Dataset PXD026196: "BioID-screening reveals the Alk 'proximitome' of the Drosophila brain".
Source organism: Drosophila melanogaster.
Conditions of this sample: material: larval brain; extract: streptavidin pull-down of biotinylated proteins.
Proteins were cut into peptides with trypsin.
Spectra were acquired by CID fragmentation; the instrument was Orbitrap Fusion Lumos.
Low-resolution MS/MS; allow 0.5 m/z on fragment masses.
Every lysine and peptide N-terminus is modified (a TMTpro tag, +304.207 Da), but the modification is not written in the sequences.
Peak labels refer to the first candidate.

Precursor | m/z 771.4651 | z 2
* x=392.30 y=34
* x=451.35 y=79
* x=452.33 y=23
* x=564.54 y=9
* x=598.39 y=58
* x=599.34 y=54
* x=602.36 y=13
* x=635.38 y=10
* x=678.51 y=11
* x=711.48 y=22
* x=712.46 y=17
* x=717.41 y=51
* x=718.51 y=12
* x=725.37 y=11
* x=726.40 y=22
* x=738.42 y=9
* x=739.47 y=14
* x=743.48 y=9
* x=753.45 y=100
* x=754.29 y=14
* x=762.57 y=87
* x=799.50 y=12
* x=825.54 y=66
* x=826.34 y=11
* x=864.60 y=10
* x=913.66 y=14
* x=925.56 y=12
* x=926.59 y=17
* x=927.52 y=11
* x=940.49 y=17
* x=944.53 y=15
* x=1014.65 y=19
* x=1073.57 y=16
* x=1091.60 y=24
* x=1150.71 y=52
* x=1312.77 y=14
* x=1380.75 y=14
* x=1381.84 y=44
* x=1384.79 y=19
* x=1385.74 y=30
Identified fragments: 762.57 parent-18^2; 451.35 y1; 825.54 y4; 1150.71 y7; 717.41 b4; 392.30 b1; 1091.60 b7; 452.33 y1 13C; 940.49 y5; 1073.57 b7-18; 602.36 b3; 718.51 b4 13C; 826.34 y4 13C; 678.51 y3; 864.60 b5; 564.54 y2
Ranked matches:
#1 SPIDFNLK (confidence 0.99)
Calculated monoisotopic mass: 1540.9110 Da
Mass error: +3.0 ppm
Bonds covered: 6 of 7
Protein's organism: Drosophila melanogaster
Residues whose order the peaks leave open: P2-I3